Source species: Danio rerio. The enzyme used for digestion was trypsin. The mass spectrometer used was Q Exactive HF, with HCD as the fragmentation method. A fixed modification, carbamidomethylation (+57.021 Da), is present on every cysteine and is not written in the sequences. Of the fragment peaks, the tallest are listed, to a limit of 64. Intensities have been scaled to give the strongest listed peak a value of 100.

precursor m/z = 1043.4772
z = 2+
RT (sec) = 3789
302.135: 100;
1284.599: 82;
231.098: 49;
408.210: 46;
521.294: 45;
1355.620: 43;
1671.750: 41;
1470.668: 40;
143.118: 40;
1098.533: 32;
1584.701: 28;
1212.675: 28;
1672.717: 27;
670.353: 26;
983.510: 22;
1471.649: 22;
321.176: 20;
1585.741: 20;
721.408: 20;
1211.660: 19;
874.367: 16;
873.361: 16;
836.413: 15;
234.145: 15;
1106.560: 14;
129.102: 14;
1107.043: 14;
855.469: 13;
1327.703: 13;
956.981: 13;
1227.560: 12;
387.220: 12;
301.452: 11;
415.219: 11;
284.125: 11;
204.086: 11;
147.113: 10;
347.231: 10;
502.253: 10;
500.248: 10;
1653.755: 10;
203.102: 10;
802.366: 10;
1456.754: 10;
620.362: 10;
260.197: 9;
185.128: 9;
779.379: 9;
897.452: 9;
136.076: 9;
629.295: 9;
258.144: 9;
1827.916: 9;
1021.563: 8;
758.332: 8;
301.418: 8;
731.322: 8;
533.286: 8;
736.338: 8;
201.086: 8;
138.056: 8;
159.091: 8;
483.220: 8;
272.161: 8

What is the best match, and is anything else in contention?
TEALSNN[Deamidated]AGEDFDTVLSSSK
Match confidence: 0.90
Other contenders: TEALSN[Deamidated]NAGEDFDTVLSSSK, probability 0.05

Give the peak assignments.
* 129.10 = y1-H2O
* 147.11 = y1
* 185.13 = int. AL
* 201.09 = int. EA
* 203.10 = a2
* 231.10 = b2
* 234.15 = y2
* 272.16 = int. ALS
* 284.13 = b3-H2O
* 302.14 = b3
* 321.18 = y3
* 408.21 = y4
* 415.22 = b4
* 502.25 = b5
* 521.29 = y5
* 620.36 = y6
* 721.41 = y7
* 731.32 = b7
* 802.37 = b8
* 983.51 = y9
* 1098.53 = y10
* 1284.60 = y12
* 1470.67 = y14
* 1584.70 = y15
* 1671.75 = y16

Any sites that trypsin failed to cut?
The peptide contains none.

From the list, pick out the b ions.
b2, b3, b4, b5, b7 and b8.